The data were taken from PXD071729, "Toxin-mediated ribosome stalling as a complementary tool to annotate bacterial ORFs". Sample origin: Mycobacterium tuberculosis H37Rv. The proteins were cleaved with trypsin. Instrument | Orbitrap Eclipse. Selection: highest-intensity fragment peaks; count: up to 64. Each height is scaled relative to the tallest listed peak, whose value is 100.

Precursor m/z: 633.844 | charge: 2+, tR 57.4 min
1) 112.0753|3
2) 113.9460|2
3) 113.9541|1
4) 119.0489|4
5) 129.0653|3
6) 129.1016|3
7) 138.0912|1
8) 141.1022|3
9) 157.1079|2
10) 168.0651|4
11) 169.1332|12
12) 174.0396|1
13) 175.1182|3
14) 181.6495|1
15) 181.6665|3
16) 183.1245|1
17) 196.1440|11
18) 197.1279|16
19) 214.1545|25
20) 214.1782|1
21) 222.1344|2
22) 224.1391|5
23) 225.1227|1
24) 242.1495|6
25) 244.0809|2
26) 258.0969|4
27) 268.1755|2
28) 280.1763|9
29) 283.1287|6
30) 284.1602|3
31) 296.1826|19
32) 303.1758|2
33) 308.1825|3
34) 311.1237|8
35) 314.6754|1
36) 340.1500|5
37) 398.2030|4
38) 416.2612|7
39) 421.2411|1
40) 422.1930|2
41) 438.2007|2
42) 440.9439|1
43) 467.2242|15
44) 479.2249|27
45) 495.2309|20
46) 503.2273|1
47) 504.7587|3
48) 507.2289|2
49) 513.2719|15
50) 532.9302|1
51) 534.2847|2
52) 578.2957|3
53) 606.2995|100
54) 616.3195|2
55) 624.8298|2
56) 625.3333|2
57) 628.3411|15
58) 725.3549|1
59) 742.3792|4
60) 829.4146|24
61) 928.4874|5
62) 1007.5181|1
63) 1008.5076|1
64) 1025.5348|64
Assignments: 1025.5348 = y(10)+, 214.1545 = a(2)+, 829.4146 = y(8)+, 513.2719 = y(10)++, 628.3411 = y(6)+, 416.2612 = y(4)+, 242.1495 = b(2)+, 928.4874 = y(9)+, 224.1391 = b(2)-H2O+, 742.3792 = y(7)+, 398.2030 = int(PVSN), 504.7587 = y(10)-NH3++, 175.1182 = y(1)+, 284.1602 = int(PVS), 625.3333 = prec-NH3++, 157.1079 = y(1)-H2O+, 303.1758 = y(3)+, 225.1227 = b(2)-NH3+, 1007.5181 = y(10)-H2O+, 725.3549 = y(7)-NH3+, 421.2411 = b(4)-NH3+, 1008.5076 = y(10)-NH3+, 314.6754 = y(6)++
Top candidate: QIPVSNPDLAGR [almost certain]
PTMs: none; Explained intensity: 39%; Backbone bonds with an ion: 8 of 11; From protein: ATP-dependent zinc metalloprotease FtsH (ftsH, P9WQN3); Location: 327-338; Organism: Mycobacterium tuberculosis; Neutral mass: 1265.673 Da